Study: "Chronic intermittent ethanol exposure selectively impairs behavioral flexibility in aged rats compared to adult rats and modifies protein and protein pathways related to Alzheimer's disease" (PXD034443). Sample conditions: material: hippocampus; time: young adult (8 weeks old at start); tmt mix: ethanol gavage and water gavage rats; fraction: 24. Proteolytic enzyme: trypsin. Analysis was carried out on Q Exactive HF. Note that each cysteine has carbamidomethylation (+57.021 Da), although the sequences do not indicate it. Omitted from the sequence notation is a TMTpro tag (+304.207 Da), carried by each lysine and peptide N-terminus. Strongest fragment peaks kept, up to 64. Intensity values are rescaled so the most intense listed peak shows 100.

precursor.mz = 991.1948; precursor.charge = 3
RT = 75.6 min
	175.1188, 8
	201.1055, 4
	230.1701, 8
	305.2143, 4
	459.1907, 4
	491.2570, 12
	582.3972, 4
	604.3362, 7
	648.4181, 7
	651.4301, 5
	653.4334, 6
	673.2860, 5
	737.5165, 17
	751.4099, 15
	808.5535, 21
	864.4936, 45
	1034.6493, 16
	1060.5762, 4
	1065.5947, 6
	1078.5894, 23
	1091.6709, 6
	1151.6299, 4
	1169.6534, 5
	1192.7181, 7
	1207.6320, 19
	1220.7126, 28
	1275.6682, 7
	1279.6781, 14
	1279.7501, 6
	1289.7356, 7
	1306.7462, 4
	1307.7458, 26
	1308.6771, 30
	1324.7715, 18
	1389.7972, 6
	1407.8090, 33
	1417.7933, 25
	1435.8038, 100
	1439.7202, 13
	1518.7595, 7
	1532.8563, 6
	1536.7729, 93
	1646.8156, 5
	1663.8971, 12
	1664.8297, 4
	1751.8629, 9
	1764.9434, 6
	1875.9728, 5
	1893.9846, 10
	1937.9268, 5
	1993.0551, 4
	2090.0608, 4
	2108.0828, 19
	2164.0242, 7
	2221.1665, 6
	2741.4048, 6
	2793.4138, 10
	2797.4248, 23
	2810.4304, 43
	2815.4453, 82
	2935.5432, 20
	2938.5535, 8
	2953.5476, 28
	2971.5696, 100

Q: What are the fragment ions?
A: y1 (175.1188) | tag ion (305.2143) | int PMTE (459.1907) | y4 (491.2570) | y5 (604.3362) | int PMTEVD (673.2860) | b1 (737.5165) | y6 (751.4099) | b2 (808.5535) | y7 (864.4936) | b4 (1034.6493) | y9-H2O (1060.5762) | y9 (1078.5894) | b5 (1091.6709) | a6 (1192.7181) | y10 (1207.6320) | b6 (1220.7126) | b18-H2O²⁺ (1275.6682) | a7 (1279.7501) | b7-H2O (1289.7356) | b7 (1307.7458) | y11 (1308.6771) | a8 (1407.8090) | b8-H2O (1417.7933) | b8 (1435.8038) | y12 (1439.7202) | y13-H2O (1518.7595) | b9 (1532.8563) | y13 (1536.7729) | y14-H2O (1646.8156) | b10 (1663.8971) | y14 (1664.8297) | y15 (1751.8629) | b11 (1764.9434) | b12-H2O (1875.9728) | b12 (1893.9846) | y17 (1937.9268) | b13 (1993.0551) | b14-H2O (2090.0608) | b14 (2108.0828) | y19 (2164.0242) | b15 (2221.1665) | precursor (2971.5696)

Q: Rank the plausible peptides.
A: KAPEGESQPMTEVDLFISTQR (prob. 99%)

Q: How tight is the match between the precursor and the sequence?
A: The error is +0.3 ppm, given a calculated m/z of 991.1945.